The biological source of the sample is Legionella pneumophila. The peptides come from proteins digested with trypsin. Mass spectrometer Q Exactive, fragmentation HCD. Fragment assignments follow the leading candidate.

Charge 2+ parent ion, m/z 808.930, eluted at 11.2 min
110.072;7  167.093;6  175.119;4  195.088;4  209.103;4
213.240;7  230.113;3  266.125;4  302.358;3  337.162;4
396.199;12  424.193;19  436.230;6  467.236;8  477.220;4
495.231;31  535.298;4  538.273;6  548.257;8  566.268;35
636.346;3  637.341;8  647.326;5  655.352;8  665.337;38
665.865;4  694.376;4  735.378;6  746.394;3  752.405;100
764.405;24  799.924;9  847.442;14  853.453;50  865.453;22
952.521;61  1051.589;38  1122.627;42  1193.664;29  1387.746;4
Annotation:
y1 +R 175.119
y6 655.352
y7 +P 752.405
y8 +T 853.453
y9 +V 952.521
y10 +V 1051.589
y11 +A 1122.627
y12 +A 1193.664
y13^2+ +H 665.865
y14 +G 1387.746
y14^2+ 694.376
b2 +TQ 230.113
b4 +GH 424.193
b5 +A 495.231
b6 +A 566.268
b7 +V 665.337
b8 +V 764.405
b9 +T 865.453
y6-H2O 637.341
y7-NH3 735.378
b5-H2O 477.220
b6-H2O 548.257
b7-H2O 647.326
b8-H2O 746.394
b9-H2O 847.442
a4 396.199
a5 467.236
a6 538.273
parent-H2O^2+ 799.924
internal-GH-CO 167.093
internal-GH 195.088
internal-HA 209.103
internal-GHA 266.125
internal-GHAA 337.162
immonium H 110.072
Shortlist:
- TQGHAAVVTPPPSQAR, 0.99
PTMs: none
Calculated monoisotopic mass: 1615.8431 Da
Matched intensity: 96%
Cleavages seen: 10 of 15
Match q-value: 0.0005
Precursor neutral mass: 1615.845 Da
Residues the ladder does not order: T1-Q2, P11-A15